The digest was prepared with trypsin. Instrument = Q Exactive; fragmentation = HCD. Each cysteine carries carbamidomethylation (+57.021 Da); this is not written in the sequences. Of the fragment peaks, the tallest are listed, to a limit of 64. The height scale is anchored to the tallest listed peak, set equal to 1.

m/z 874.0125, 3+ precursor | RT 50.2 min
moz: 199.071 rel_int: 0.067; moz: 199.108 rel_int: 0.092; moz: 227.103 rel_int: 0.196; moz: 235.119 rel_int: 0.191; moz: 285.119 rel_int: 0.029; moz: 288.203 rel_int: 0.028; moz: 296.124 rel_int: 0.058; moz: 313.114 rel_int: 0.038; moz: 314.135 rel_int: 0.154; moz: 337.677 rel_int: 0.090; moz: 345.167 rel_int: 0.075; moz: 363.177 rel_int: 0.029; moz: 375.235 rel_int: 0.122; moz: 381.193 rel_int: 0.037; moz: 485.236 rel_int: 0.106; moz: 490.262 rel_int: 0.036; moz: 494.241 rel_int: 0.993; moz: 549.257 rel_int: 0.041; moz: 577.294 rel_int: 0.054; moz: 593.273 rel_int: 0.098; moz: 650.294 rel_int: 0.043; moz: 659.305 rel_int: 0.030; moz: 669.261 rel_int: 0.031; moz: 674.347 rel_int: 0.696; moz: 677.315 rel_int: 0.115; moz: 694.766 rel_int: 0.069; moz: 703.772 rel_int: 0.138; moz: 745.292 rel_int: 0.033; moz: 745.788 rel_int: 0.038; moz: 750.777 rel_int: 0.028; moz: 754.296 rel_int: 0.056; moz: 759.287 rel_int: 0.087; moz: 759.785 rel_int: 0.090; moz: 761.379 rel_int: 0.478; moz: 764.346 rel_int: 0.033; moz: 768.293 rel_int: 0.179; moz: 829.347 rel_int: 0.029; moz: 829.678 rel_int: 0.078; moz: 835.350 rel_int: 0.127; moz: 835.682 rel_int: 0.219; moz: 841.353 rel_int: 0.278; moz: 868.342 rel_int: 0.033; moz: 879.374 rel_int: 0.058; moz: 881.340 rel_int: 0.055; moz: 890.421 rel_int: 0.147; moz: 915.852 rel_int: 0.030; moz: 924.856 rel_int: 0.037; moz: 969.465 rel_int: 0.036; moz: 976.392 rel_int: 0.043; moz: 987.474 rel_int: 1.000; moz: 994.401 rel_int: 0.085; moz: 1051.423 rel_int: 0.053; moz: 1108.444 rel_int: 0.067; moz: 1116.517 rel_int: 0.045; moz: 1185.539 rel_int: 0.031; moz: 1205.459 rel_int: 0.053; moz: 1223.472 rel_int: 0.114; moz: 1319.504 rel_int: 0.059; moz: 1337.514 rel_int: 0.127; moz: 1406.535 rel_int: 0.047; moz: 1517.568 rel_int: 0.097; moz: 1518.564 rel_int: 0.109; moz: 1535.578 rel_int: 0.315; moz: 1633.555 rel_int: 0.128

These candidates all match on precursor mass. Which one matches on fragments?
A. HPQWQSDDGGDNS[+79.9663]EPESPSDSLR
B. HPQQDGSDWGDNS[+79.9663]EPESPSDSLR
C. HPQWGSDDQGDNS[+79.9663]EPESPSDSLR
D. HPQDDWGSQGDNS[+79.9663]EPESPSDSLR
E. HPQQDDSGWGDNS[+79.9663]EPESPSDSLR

A, peptide HPQWQSDDGGDNS[+79.9663]EPESPSDSLR. Counting the matched b and y ions gives 25 for A, 20 for B, 21 for C, 20 for D and 20 for E.

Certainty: very high, 99%
Marked peaks: 987.47 (y9), 494.24 (y9++), 674.35 (y6), 761.38 (y7), 1535.58 (b14-H3PO4), 841.35 (p-H3PO4+++), 227.10 (int(EP)), 235.12 (b2), 768.29 (b14-H3PO4++), 314.14 (int(PES)), 890.42 (y8), 703.77 (b13-H3PO4++), 1633.56 (b14), 1337.51 (b12), 375.24 (y3), 677.32 (b5), 1223.47 (b11), 485.24 (y9-H2O++), 593.27 (y11-H3PO4++), 199.11 (int(EP-CO)), 337.68 (y6++), 994.40 (b8), 345.17 (b3-H2O), 1108.44 (b10), 1319.50 (b12-H2O), 879.37 (b7), 296.12 (int(PES-H2O)), 881.34 (b16-H3PO4++), 577.29 (y5), 1205.46 (b11-H2O), 1051.42 (b9), 1406.54 (b13-H3PO4), 1116.52 (y10), 650.29 (y12-H3PO4++), 976.39 (b8-H2O), 549.26 (b4), 381.19 (y7++), 924.86 (b17-H3PO4++), 490.26 (y4), 969.47 (y9-H2O), 764.35 (b6), 868.34 (p-NH3+++), 1185.54 (y11-H3PO4), 669.26 (b12++), 659.31 (b5-H2O), 363.18 (b3), 288.20 (y2)